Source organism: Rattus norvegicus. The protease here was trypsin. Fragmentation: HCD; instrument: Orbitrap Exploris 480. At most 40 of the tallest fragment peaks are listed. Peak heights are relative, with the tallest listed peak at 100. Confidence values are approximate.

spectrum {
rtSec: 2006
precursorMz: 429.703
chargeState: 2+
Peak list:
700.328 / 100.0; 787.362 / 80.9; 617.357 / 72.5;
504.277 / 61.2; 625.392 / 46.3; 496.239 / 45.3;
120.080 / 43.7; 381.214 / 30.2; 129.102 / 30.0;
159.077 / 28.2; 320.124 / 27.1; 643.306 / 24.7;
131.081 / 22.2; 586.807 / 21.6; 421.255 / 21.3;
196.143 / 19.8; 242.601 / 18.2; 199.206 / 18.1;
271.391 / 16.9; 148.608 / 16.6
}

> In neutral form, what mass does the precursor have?
857.391 Da, which is the difference m/z − 1.00728 multiplied by 2.

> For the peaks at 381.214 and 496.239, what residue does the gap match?
They sit 115.025 apart, and that matches aspartate (D) (residue mass 115.027).

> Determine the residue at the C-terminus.
K, that is, lysine.

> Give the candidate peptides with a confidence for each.
ASGFDFSK, near certain, 99%

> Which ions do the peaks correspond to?
120.080	imm F
129.102	y1-H2O+
131.081	a2+
159.077	b2+
320.124	GFD internal
381.214	y3+
496.239	y4+
643.306	y5+
700.328	y6+
787.362	y7+